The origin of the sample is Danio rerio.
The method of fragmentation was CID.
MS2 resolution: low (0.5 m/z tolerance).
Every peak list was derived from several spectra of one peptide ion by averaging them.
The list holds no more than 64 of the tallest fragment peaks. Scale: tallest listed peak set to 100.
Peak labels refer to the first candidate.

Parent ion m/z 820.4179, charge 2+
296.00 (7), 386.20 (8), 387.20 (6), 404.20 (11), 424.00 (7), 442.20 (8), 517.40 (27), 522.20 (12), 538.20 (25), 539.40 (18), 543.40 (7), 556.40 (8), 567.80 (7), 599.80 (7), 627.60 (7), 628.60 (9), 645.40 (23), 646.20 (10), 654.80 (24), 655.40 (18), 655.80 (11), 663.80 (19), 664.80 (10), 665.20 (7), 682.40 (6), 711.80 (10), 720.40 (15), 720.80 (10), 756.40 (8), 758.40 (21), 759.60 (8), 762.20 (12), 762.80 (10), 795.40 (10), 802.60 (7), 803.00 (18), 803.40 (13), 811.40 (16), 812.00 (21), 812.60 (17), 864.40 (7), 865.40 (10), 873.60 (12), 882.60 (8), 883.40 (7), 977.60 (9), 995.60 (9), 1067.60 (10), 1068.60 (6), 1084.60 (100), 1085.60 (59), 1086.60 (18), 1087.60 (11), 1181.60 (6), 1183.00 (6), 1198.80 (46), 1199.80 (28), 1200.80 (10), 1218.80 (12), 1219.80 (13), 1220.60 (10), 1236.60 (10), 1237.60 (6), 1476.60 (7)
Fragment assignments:
  386.20 y3-H2O
  404.20 y3
  442.20 b4
  517.40 y4
  538.20 b5-H2O
  556.40 b5
  599.80 y10 2+
  627.60 y5-H2O
  645.40 y5
  663.80 y11 2+
  720.40 y12 2+
  758.40 y6
  759.60 y6 isotope
  811.40 p-H2O 2+
  864.40 b8-H2O
  865.40 b8-NH3
  873.60 y7
  882.60 b8
  977.60 b9-H2O
  995.60 b9
  1067.60 y9-NH3
  1068.60 y9-NH3 isotope
  1084.60 y9
  1085.60 y9 isotope
  1181.60 y10-NH3
  1198.80 y10
  1199.80 y10 isotope
  1218.80 b11-H2O
  1219.80 b11-NH3
  1236.60 b11
  1237.60 b11 isotope
  1476.60 b13-NH3
Peptide call: EAIQNPNDLQLQEK
Assignment confidence: 0.99
Alternative assignments: none close
Modifications: none
Chemical formula: C69H114N20O26
Calculated mass: 1638.8213 Da
Share of listed intensity explained: 61%
Residues whose order the peaks leave open: E1-A2, P6-N7, Q12-K14